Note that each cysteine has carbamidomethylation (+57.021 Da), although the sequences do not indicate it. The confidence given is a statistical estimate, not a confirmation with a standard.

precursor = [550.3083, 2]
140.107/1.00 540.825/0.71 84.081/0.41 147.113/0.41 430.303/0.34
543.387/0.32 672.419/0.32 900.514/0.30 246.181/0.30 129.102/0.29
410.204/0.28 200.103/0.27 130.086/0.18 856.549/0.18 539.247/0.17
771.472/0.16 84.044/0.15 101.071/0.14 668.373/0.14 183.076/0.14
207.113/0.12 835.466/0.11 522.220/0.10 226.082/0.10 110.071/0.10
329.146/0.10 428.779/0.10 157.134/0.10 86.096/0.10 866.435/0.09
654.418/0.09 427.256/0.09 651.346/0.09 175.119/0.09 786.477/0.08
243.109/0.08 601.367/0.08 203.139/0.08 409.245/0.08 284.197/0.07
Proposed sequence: AQEVAELK(+56.03)R - 90%
Precursor error: -1.2 ppm; Share of listed intensity explained: 22%; Bond coverage: 4 of 8; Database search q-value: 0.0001; Protein's organism: Homo sapiens; Observed mass: 1098.602 Da
Matched peaks:
84.044 immonium E-18
86.096 immonium L/I
101.071 immonium Q
175.119 y1
183.076 b2-17
200.103 b2
329.146 b3
410.204 b4-18
601.367 y4
771.472 y6
900.514 y7

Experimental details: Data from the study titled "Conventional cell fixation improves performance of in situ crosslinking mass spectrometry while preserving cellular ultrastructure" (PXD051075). Species in the dataset: Escherichia coli and Homo sapiens. Experimental condition: strain: A549; material: cells; treatment: 4% formaldehyde fixation; dose: 1 mM labeling reagent; time: 30 min labeling; medium: Ham's F-12K with 10% FBS. Enzymatic digestion was performed using trypsin. Instrument = Orbitrap Eclipse; fragmentation = HCD.